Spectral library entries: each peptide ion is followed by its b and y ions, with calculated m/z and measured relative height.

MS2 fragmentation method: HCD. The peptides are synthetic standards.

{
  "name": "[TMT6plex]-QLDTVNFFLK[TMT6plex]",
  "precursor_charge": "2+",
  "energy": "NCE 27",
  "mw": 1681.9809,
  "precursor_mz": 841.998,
  "mz_array": [358.229, 376.276, 471.313, 489.360, 586.340, 636.428, 687.387, 783.497, 786.456, 897.540, 900.499, 996.608, 1047.567, 1097.656, 1212.683, 1307.720, 1325.767],
  "intensity_array": [44, 57, 28, 23, 100, 19, 14, 15, 28, 26, 15, 9, 11, 42, 12, 11, 15],
  "annotation": ["b1", "y1", "b2", "y2", "b3", "y3", "b4", "y4", "b5", "y5", "b6", "y6", "b7", "y7", "y8", "b9", "y9"]
}

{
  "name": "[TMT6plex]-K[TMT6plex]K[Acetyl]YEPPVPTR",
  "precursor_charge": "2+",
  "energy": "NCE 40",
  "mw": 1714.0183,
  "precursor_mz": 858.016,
  "mz_array": [175.119, 373.219, 569.341, 573.850, 587.428, 622.376, 666.393, 671.910, 757.534, 795.436, 920.597, 958.499, 1049.640, 1128.605, 1146.692, 1243.745, 1342.813],
  "intensity_array": [21, 18, 5, 47, 18, 7, 100, 7, 17, 2, 10, 4, 25, 5, 4, 2, 2],
  "annotation": ["y1", "y3", "y5", "b5 2+", "b1", "b6 2+", "y6", "b7 2+", "b2", "y7", "b3", "y8", "b4", "y9", "b5", "b6", "b7"]
}

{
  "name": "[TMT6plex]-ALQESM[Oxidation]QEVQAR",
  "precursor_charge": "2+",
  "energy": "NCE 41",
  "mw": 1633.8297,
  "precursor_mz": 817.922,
  "mz_array": [175.119, 246.156, 301.207, 374.215, 414.291, 473.283, 542.350, 602.326, 671.393, 758.425, 905.460, 1033.519, 1162.561],
  "intensity_array": [56, 13, 100, 12, 56, 38, 59, 8, 41, 29, 3, 1, 1],
  "annotation": ["y1", "y2", "b1", "y3", "b2", "y4", "b3", "y5", "b4", "b5", "b6", "b7", "b8"]
}

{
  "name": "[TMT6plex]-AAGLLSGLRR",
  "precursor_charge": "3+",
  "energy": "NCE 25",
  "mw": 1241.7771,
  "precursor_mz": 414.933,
  "mz_array": [175.119, 429.266, 534.840, 542.350, 588.358, 655.434],
  "intensity_array": [40, 40, 40, 100, 20, 20],
  "annotation": ["y1", "b3", "b9 2+", "b4", "y5", "b5"]
}